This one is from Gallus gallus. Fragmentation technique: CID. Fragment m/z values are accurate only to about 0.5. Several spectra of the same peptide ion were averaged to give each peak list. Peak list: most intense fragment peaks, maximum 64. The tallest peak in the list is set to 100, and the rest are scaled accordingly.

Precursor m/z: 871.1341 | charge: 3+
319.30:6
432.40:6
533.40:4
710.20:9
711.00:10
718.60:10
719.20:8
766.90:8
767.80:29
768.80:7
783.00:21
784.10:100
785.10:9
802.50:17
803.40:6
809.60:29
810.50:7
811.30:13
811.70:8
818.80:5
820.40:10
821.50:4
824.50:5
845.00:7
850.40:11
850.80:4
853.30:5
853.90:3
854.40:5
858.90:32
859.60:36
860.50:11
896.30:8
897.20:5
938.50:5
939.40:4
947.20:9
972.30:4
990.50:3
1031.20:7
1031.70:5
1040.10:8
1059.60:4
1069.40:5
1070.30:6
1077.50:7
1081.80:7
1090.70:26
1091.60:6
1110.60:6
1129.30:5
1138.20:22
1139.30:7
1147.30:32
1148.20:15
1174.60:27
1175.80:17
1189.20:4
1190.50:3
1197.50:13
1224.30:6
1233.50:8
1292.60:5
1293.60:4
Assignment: NGIFSINHNLPEVVSLGTWTITAK - 99%
Modifications: none
Elemental formula: C119H187N31O35
Intensity explained: 37%
Cleavages seen: 10 of 23
Stretches of unproven order: N1-L10, P11-V13, L16-G17, T20-I21
Identified fragments: 858.90 b16-H2O++ | 1147.30 b21++ | 767.80 b14++ | 1090.70 y20++ or b20++ | 1138.20 b21-H2O++ | 802.50 y7-H2O+ or b15-H2O++ | 1197.50 b22++ | 811.30 b15++ | 718.60 b13++ | 820.40 y7+ | 947.20 b18++ | 1040.10 b19++ | 1233.50 b23++ | 896.30 b17++ | 1077.50 y10+ | 1110.60 b10+ | 319.30 y3+ | 533.40 y5+ | 1059.60 y10-H2O+ | 821.50 y7+ M+1 | 1190.50 b11-NH3+